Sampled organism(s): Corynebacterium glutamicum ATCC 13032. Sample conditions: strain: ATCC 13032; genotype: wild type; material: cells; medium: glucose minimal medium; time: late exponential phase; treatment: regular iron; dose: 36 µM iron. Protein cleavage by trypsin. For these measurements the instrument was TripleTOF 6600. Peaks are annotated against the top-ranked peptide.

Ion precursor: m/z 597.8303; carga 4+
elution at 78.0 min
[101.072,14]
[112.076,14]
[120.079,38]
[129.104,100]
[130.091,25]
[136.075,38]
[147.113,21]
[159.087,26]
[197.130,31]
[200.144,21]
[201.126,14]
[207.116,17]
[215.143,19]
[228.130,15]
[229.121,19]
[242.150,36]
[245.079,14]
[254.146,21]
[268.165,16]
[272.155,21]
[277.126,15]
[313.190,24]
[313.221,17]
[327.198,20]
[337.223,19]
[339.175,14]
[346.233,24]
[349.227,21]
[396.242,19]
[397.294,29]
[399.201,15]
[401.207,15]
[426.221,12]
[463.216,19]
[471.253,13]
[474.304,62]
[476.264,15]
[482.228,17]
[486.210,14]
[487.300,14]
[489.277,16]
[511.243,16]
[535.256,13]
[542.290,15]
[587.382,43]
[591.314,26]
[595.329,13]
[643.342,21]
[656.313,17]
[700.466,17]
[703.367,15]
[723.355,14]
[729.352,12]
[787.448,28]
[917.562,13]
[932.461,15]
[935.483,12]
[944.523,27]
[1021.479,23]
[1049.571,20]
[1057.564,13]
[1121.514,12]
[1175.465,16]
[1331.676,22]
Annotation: 147.11 = y1 +K; 474.30 = y5; 587.38 = y6 +I; 700.47 = y7 +I; 944.52 = y9 +DE; 272.16 = b3 +IGT; 401.21 = b4 +E; 1331.68 = b13; 1057.56 = b21++; 254.15 = b3-H2O; 723.36 = b8-H2O; 242.15 = internal-IGA; 463.22 = internal-AYLD; 136.08 = immonium Y
Match: IGTEGSPVKAYLDIDEIIGAAKK 0.90
PTMs: none | Calculated monoisotopic mass: 2387.2948 Da | Cleavages seen: 9 of 22 | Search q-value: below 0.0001 | From protein: Pyruvate carboxylase (Cgl0689, H7C7K2) | Position in protein: 61-83 | Neutral mass: 2387.292 Da | Residues whose order the peaks leave open: I1-T3, G5-D13, D15-E16, G19-A21